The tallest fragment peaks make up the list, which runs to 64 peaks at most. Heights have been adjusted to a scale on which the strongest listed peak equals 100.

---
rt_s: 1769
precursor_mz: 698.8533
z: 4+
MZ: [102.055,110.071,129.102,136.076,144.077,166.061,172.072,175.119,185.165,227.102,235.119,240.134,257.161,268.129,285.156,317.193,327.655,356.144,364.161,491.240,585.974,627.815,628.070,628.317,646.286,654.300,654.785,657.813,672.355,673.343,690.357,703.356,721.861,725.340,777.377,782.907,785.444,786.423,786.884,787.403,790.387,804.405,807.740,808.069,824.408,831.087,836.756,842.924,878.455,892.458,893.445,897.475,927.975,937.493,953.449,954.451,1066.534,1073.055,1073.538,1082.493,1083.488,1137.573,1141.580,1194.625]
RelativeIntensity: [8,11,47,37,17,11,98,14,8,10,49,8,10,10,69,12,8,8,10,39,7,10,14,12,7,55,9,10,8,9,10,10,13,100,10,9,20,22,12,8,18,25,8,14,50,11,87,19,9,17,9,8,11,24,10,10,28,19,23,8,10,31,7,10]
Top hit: NGIPHEGMYTKQELKELVAYC(pam)AAR [likely]
Observed mass: 2791.384 Da
Annotated peaks: 102.055: E immonium | 110.071: H immonium | 136.076: Y immonium | 144.077: a2 | 172.072: b2 | 175.119: y1 | 235.119: int PH | 257.161: a3 | 268.129: b3-NH3 | 285.156: b3 | 317.193: y3 | 327.655: y5(2+) | 364.161: int PHE | 491.240: y4 | 627.815: y21(4+) | 628.070: y21(4+) 13C | 628.317: y21(4+) 13C2 | 654.300: y5 | 725.340: y6 | 782.907: y13(2+) | 804.405: y20(3+) | 824.408: y7 | 836.756: y21(3+) | 893.445: y23(3+) | 897.475: y15(2+) | 937.493: y8 | 1066.534: y9 | 1073.055: y18(2+) | 1137.573: y19(2+) | 1194.625: y10

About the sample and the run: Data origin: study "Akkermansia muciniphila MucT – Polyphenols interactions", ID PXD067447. The sample analysed here came from Akkermansia muciniphila ATCC BAA-835. The sample: strain: MucT (ATCC BAA-835); material: cells; medium: basal medium; treatment: vehicle control; time: 12 h. Digestion of the proteins employed trypsin. Spectra were acquired by HCD fragmentation; the instrument was Orbitrap Exploris 480.